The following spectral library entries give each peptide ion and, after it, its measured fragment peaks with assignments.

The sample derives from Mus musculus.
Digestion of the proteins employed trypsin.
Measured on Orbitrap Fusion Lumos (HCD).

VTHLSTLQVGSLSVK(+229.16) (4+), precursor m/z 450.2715
145.061 = 2% internal GS
155.118 = 3%
157.097 = 3% internal VG
159.113 = 8%
173.128 = 5% a(2)
178.204 = 5%
182.129 = 2%
183.113 = 7% b(2)-H2O
200.139 = 4%
201.123 = 3% b(2)
211.108 = 2%
223.155 = 3% internal HL-CO
226.118 = 3% internal VGS-H2O
230.170 = 12% tag ion
239.114 = 4% internal TH
240.134 = 2%
242.150 = 2% internal LQ
244.129 = 2% internal VGS
248.181 = 2%
251.150 = 5% internal HL
270.145 = 2%
294.156 = 2%
302.161 = 3%
320.172 = 8%
327.166 = 2%
331.254 = 2%
337.151 = 2%
338.182 = 18% b(3)
352.198 = 3% internal THL
359.249 = 3% y(1)-NH3
362.721 = 3%
375.273 = 2%
376.276 = 100% y(1)
380.192 = 2%
403.209 = 2%
421.219 = 3%
423.271 = 3%
439.230 = 2% internal THLS
475.344 = 27% y(2)
504.256 = 2%
520.288 = 4% b(5)-H2O
522.267 = 3%
538.298 = 4% b(5)
544.366 = 3% y(3)-H2O
562.376 = 29% y(3)
572.359 = 2%
603.325 = 8%
621.335 = 15% b(6)-H2O
635.351 = 2%
639.345 = 8% b(6)
653.361 = 3% b(13)-H2O++
675.459 = 3% y(4)
680.371 = 2%
716.408 = 2%
724.435 = 2% a(7)
734.419 = 12% b(7)-H2O
752.429 = 8% b(7)
769.455 = 3%
781.420 = 2%
819.512 = 6% y(6)
862.475 = 2% b(8)-H2O
880.487 = 14% b(8)
979.556 = 2% b(9)
1105.597 = 3% b(11)-H2O
Confidence: 0.99